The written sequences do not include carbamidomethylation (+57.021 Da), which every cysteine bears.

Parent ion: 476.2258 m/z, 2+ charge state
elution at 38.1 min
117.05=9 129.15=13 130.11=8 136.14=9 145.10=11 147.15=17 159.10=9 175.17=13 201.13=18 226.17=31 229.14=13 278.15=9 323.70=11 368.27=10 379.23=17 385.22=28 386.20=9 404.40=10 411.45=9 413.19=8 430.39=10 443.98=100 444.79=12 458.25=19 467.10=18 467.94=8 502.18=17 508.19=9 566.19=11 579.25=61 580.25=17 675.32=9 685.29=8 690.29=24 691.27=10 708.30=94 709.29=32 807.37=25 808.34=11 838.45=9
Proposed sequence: GSVEAETMK [0.99]
PTMs: none; Matched intensity: 53%; Bond coverage: 7 of 8; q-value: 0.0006; Protein's organism: Mus musculus; Neutral mass: 950.437 Da; Order not shown by the fragments: G1-S2
What each peak is:
147.15: y1
278.15: y2
379.23: y3
508.19: y4
579.25: y5
708.30: y6
807.37: y7
404.40: y7++
145.10: b2
129.15: y1-H2O
690.29: y6-H2O
226.17: b3-H2O
117.05: a2
467.10: p-H2O++
580.25: y5 iso1
709.29: y6 iso1
808.34: y7 iso1

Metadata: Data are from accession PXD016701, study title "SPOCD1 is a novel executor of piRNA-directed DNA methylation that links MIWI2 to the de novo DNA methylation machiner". Source species: Mus musculus. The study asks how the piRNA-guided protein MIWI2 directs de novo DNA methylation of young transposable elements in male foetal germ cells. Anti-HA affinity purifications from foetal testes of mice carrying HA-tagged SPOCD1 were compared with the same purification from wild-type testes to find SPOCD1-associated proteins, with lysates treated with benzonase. Sample details: material: foetal testis; time: embryonic day 16.5; genotype: wild type; treatment: benzonase; extract: anti-HA immunoprecipitation. Digestion was done with trypsin. Instrument: Orbitrap Fusion Lumos; fragmentation: HCD. Fragments were measured at unit resolution, so match them within 0.5 m/z.